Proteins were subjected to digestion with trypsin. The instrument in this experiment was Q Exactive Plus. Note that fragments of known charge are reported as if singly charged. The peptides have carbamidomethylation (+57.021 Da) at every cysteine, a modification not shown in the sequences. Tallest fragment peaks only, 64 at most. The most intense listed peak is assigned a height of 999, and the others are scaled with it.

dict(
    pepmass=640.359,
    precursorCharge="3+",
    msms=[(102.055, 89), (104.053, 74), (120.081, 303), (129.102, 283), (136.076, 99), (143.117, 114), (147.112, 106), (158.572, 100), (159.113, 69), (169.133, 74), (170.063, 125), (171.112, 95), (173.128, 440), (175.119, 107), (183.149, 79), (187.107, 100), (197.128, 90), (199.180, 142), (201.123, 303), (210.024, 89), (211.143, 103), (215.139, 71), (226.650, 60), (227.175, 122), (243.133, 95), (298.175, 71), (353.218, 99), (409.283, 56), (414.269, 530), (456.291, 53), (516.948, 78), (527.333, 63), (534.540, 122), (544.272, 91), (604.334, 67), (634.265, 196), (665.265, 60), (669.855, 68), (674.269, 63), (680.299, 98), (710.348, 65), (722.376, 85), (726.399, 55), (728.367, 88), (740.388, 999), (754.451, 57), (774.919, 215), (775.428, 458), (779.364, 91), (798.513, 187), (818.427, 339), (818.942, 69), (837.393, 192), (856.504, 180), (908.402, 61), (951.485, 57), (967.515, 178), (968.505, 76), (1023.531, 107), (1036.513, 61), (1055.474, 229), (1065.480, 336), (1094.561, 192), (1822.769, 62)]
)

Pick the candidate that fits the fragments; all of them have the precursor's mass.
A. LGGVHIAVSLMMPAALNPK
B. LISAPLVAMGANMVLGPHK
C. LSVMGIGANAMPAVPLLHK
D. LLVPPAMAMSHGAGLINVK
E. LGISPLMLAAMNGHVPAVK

E = LGISPLMLAAMNGHVPAVK. Ion types: b and y; matched: 2 for A, 3 for B, 2 for C, 2 for D and 11 for E.

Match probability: 99%
Fragment ions: Imm-M 104.053, y1-H2O 129.102, a2 143.117, y1 147.112, y3++ 159.113, b2 171.112, int. ISP 298.175, b4-H2O 353.218, y4 414.269, y12++ 604.334, y13++ 669.855, y14++ 726.399, y15++ 774.919, y16++ 818.427, y10 1023.531, y11 1094.561